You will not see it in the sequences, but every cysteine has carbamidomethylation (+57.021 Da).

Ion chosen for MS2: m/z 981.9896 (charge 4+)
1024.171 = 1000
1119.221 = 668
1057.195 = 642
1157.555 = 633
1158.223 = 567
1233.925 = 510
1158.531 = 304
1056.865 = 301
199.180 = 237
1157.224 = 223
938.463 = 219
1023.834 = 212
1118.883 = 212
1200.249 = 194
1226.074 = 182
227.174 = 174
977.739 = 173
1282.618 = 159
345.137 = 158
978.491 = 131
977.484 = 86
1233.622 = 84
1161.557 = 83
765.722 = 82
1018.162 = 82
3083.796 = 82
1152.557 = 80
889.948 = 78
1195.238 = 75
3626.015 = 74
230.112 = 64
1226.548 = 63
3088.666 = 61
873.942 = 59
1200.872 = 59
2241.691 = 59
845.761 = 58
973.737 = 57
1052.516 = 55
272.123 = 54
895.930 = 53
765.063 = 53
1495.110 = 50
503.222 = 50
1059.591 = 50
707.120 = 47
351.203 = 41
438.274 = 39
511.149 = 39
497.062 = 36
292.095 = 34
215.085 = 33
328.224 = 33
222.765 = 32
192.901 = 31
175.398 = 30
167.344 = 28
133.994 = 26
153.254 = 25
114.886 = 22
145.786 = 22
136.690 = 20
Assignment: LLTQDWVQENYLEYRQVPGSNPARYEFLWGPR
Estimated confidence: 0.90
Modified residues: none
Theoretical neutral mass: 3923.9384 Da
Precursor mass error: -2.3 ppm
Backbone bonds with an ion: 9 of 31
Neutral mass: 3923.929 Da
What each peak is: 1119.22 [y27^3 M+1], 1057.20 [y26^3 M+1], 1157.56 [y28^3 M+1], 1056.87 [y26^3], 199.18 [a2], 1157.22 [y28^3], 1023.83 [y25^3], 1118.88 [y27^3], 227.17 [b2], 977.74 [prec-17^4], 345.14 [internal TQD], 978.49 [y17-18^2], 977.48 [prec-18^4], 1233.62 [y30^3], 873.94 [y15^2], 845.76 [y21^3], 765.06 [y19^3], 438.27 [b4-18], 328.22 [b3]

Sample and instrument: The specimen is from Homo sapiens. The enzyme used for digestion was trypsin. Fragmented by HCD.